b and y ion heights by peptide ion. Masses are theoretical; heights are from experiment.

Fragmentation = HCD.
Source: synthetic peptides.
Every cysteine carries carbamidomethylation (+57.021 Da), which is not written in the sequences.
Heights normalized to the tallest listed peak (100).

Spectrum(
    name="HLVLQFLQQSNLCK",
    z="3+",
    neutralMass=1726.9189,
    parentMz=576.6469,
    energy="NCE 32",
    mz=np.array([147.113, 251.150, 296.184, 307.143, 350.219, 369.719, 420.228, 426.261, 439.213, 463.303, 534.270, 591.361, 621.302, 738.430, 749.361, 851.514, 877.420, 979.572, 990.504, 1137.572]),
    intensity=np.array([11, 19, 14, 31, 18, 7, 10, 4, 3, 27, 13, 82, 39, 100, 35, 17, 38, 4, 13, 6]),
    ion=["y1+", "b2+", "b5++", "y2+", "b3+", "b6++", "y3+", "b7++", "y7++", "b4+", "y4+", "b5+", "y5+", "b6+", "y6+", "b7+", "y7+", "b8+", "y8+", "y9+"]
)

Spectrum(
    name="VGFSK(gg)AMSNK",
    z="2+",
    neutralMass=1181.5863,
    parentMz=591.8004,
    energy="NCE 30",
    mz=np.array([147.113, 157.097, 261.156, 304.166, 348.188, 396.705, 440.221, 479.228, 513.755, 542.266, 550.265, 633.336, 704.373, 792.403, 835.413, 879.435, 1026.504, 1083.525]),
    intensity=np.array([50, 21, 20, 11, 41, 9, 32, 32, 80, 59, 55, 10, 10, 39, 18, 100, 33, 52]),
    ion=["y1+", "b2+", "y2+", "b3+", "y3+", "y6++", "y7++", "y4+", "y8++", "y9++", "y5+", "b5+", "b6+", "y6+", "b7+", "y7+", "y8+", "y9+"]
)

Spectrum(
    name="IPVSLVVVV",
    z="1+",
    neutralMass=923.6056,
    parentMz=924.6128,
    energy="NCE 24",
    mz=np.array([310.213, 397.245, 510.329, 609.397, 615.408, 708.465, 807.534, 811.529]),
    intensity=np.array([2, 10, 18, 72, 2, 100, 83, 2]),
    ion=["b3+", "b4+", "b5+", "b6+", "y6+", "b7+", "b8+", "y8+"]
)